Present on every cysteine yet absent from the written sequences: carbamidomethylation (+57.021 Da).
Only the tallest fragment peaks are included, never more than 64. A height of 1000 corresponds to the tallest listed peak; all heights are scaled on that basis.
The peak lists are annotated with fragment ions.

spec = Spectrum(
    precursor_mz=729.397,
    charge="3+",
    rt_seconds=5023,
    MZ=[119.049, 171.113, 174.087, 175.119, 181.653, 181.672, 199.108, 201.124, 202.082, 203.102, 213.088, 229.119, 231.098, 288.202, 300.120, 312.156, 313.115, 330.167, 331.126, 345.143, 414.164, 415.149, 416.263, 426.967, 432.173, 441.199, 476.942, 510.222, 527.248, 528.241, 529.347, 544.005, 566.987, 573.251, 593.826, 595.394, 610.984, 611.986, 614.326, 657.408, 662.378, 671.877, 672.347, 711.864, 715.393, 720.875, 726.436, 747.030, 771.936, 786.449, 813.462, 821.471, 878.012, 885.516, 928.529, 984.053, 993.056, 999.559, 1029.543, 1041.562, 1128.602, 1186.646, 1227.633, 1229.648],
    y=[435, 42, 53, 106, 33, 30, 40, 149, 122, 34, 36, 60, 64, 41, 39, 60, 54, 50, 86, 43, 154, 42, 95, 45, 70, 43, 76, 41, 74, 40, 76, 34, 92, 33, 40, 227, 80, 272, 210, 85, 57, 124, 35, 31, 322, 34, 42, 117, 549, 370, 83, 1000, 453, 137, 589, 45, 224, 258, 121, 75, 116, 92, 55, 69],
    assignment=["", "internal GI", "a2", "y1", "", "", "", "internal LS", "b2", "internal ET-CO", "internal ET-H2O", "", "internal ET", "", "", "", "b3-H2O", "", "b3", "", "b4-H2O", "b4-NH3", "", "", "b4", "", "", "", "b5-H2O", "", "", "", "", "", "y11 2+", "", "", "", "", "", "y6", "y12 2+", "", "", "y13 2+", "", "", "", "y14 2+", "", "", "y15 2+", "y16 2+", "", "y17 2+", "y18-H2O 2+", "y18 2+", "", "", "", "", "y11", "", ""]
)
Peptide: NSETIVLSRPQEGITATLTR - 0.99
PTMs: none; Elemental formula: C92H160N28O33; Backbone bonds with an ion: 10 of 19; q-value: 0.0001; Observed mass: 2185.169 Da
Probably mixed in: DLTENVEQLQIR, charge 2, m/z 729.38; its peaks: b2 = 229.12; y2 = 288.20; b3 = 330.17; y3 = 416.26; y4 = 529.35; b5 = 573.25; y5 = 657.41; y6 = 786.45; y7 = 885.52; y8 = 999.56; y9 = 1128.60; y10 = 1229.65

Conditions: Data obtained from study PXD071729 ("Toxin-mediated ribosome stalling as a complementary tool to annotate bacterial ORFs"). organism=Mycobacterium tuberculosis H37Rv. The sample was digested using trypsin. MS used: Orbitrap Eclipse.